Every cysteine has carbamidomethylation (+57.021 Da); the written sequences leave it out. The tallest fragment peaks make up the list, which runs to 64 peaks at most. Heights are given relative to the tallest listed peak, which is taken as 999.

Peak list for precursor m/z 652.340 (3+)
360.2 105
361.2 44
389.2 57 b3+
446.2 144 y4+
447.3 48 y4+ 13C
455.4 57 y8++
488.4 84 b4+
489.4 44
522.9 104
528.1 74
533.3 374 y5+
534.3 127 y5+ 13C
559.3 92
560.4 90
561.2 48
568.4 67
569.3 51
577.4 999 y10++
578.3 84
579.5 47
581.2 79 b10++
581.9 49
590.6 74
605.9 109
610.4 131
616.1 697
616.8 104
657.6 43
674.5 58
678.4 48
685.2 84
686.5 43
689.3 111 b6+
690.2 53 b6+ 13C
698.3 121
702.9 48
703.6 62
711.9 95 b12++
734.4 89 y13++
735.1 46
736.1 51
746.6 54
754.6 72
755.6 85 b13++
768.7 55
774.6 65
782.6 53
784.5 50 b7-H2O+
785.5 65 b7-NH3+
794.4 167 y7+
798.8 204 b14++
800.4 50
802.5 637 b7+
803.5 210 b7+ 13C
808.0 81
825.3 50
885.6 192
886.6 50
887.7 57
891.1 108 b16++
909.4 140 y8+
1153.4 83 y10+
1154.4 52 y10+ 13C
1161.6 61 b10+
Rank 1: KLFVSNLPFDCTSSALR, near certain, 99%
Mods: only the fixed ones | Molecular formula: C87H139N23O26S | Calculated monoisotopic mass: 1953.9982 Da | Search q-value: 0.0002 | From protein: RNA-binding protein (TCDM_03380, V5BNY3)

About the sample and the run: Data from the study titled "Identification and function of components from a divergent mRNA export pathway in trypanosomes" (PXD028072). Organism(s): Trypanosoma cruzi Dm28c. The sample was digested using trypsin. Spectra were acquired on LTQ Orbitrap XL ETD. Fragment masses are of low resolution, good to about 0.5 m/z.